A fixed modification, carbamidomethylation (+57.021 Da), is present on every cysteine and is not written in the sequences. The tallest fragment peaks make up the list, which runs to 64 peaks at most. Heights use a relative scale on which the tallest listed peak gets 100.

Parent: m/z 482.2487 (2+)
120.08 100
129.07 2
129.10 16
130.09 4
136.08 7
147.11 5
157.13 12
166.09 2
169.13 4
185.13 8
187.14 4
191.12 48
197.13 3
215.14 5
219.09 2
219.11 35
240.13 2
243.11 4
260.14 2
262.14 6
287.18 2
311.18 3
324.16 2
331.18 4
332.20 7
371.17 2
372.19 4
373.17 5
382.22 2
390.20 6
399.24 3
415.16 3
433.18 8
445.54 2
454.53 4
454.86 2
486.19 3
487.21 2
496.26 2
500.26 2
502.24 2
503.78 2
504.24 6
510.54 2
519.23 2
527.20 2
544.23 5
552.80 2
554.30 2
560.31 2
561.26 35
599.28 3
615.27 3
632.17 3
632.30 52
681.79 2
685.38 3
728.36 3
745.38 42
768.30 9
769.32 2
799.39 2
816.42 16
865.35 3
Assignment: FALAGNQDK
Probability: 99%
PTMs: none | Elemental formula: C42H66N12O14 | Precursor mass error: +0.7 ppm | Share of listed intensity explained: 80% | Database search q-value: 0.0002 | Protein: Alpha-2-macroglobulin (A2M, P01023) | Protein positions: 1154-1162 | Taxon: Homo sapiens | Neutral mass: 962.483 Da | Cleavage: one end was not made by the enzyme | Order not fixed by the main ion series: none
Annotated peaks:
ion	m/z
y1	147.11
y2	262.14
y3	390.20
y4	504.24
y5	561.26
y6	632.30
y7	745.38
y8	816.42
b2	219.11
b3	332.20
y1-18	129.10
y1-17	130.09
y3-18	372.19
y3-17	373.17
y4-17	487.21
y5-17	544.23
y6-17	615.27
y7-17	728.36
a2	191.12
AG internal	129.07
AL-28 internal	157.13
AL internal	185.13
NQ internal	243.11
AGNQ internal	371.17
GNQD internal	415.16
imm(F)	120.08

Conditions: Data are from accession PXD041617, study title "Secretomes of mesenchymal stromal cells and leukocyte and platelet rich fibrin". The sample was obtained from Homo sapiens. The sample: material: L-PRF conditioned medium; extract: conditioned medium, 3 kDa ultrafiltration. Enzyme: trypsin. Data were collected with HCD fragmentation on LTQ Orbitrap Elite.